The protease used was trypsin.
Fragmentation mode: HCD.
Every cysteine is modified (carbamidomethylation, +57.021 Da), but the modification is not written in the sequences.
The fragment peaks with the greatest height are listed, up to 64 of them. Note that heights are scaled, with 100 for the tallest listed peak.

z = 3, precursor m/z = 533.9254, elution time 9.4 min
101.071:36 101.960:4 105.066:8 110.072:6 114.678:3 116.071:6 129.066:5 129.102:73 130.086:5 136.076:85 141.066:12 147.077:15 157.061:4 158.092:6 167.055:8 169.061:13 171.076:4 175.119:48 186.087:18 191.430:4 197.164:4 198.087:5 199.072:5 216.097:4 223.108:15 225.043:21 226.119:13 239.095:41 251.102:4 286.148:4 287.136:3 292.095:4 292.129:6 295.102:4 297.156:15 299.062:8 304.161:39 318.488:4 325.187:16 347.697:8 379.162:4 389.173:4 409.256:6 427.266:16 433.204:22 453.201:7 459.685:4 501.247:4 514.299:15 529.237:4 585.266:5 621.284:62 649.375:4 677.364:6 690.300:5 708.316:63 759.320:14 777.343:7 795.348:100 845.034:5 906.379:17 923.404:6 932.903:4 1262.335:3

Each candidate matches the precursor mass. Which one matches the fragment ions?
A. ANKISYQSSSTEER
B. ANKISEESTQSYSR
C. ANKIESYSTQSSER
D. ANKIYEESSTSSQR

Candidate A, ANKISYQSSSTEER. Series b and y, matched ions: 11 for A, 4 for B, 4 for C and 3 for D.

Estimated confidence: 99%
Fragment ions: y7 at 795.348 | Imm-Y at 136.076 | y6 at 708.316 | y5 at 621.284 | y1 at 175.119 | y2 at 304.161 | Imm-Q at 101.071 | y3 at 433.204 | b2 at 186.087 | y8-17 at 906.379 | b4 at 427.266 | b3-17 at 297.156 | int. SY-28 at 223.108 | b5 at 514.299 | b2-17 at 169.061 | y7-18 at 777.343 | y8-18^2 at 453.201 | y8 at 923.404 | b4-18 at 409.256 | b6 at 677.364 | a2 at 158.092 | int. YQ at 292.129 | int. QS-18 at 198.087 | y6-18 at 690.300 | int. SYQ at 379.162 | int. SY at 251.102 | y7-18^2 at 389.173 | int. QS at 216.097 | y2-18 at 286.148 | y2-17 at 287.136